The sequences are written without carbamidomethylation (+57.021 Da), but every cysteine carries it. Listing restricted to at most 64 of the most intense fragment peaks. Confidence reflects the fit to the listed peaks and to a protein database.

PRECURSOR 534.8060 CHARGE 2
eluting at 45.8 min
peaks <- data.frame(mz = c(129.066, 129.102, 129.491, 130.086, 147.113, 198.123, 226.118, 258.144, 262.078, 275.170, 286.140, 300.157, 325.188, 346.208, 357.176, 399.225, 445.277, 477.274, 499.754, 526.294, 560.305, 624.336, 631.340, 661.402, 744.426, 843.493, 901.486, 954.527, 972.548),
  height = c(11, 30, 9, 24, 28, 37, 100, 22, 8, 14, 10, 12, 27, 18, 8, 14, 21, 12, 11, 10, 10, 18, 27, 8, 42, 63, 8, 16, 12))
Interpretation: PQVLADVAQK
Confidence: 99%
Modifications: none
Elemental formula: C47H81N13O15
Error: -0.1 ppm
Matched intensity: 90%
Cleavages seen: 8 of 9
Protein: Protein PTCD3 homolog, mitochondrial-like (LOC113508484, A0A7E5X4M0)
Protein's organism: Trichoplusia ni
Peak labels:
y1: 147.113
y2: 275.170
y3: 346.208
y4: 445.277
y5: 560.305
y6: 631.340
y7: 744.426
y8: 843.493
b2: 226.118
b3: 325.188
b6: 624.336
y1-H2O: 129.102
y1-NH3: 130.086
y2-NH3: 258.144
y9-NH3: 954.527
y9-H2O 2+: 477.274
a2: 198.123
precursor-NH3 2+: 526.294
internal-ADV: 286.140
internal-LAD: 300.157
internal-ADVA: 357.176
internal-VLAD: 399.225

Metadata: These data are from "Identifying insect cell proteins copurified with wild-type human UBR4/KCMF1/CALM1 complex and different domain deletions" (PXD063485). The sample was sourced from Trichoplusia ni. Proteins were proteolysed with trypsin. Acquisition: HCD on Orbitrap Exploris 480.